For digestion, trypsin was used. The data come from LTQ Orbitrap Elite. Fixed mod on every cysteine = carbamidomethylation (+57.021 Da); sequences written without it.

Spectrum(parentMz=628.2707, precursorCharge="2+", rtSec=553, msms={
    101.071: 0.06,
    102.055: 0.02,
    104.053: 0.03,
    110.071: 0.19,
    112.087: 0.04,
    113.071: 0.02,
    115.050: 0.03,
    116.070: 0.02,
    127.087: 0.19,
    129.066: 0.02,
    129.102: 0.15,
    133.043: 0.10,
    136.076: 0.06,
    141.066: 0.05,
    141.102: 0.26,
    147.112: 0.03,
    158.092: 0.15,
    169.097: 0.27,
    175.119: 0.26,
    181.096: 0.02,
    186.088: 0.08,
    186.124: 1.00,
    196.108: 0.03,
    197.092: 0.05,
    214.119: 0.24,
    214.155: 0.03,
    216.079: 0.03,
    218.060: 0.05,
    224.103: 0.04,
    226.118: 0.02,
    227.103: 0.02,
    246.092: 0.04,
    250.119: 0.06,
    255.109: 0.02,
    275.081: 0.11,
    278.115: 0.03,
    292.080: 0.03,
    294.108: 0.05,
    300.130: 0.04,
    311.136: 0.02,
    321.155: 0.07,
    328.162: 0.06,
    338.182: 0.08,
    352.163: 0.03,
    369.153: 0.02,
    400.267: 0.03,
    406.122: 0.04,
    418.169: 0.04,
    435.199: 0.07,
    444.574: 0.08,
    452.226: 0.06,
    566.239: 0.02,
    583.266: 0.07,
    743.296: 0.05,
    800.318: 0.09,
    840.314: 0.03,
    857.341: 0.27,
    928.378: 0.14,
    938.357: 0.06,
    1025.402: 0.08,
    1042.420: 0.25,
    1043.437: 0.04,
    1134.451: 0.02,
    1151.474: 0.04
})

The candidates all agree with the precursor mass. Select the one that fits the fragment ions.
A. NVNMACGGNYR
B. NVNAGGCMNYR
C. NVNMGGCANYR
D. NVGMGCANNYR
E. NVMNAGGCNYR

Answer: B

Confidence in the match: 0.99
Annotated peaks: internal-AG-CO at 101.071 | M immonium at 104.053 | R-NH3 immonium at 112.087 | internal-GG at 115.050 | internal-AG at 129.066 | C(cam) immonium at 133.043 | Y immonium at 136.076 | y1-NH3 at 158.092 | y1 at 175.119 | internal-NA at 186.088 | a2 at 186.124 | b2-H2O at 196.108 | b2-NH3 at 197.092 | b2 at 214.119 | internal-GC at 218.060 | internal-MN at 246.092 | internal-NY-CO at 250.119 | internal-GGC at 275.081 | internal-NY at 278.115 | internal-CM at 292.080 | internal-NAGG at 300.130 | b3-NH3 at 311.136 | y2-NH3 at 321.155 | b3 at 328.162 | y2 at 338.182 | internal-CMN at 406.122 | y3-NH3 at 435.199 | y3 at 452.226 | y4-NH3 at 566.239 | y4 at 583.266 | y5 at 743.296 | y6 at 800.318 | y7-NH3 at 840.314 | y7 at 857.341 | y8 at 928.378 | y9-NH3 at 1025.402 | y9 at 1042.420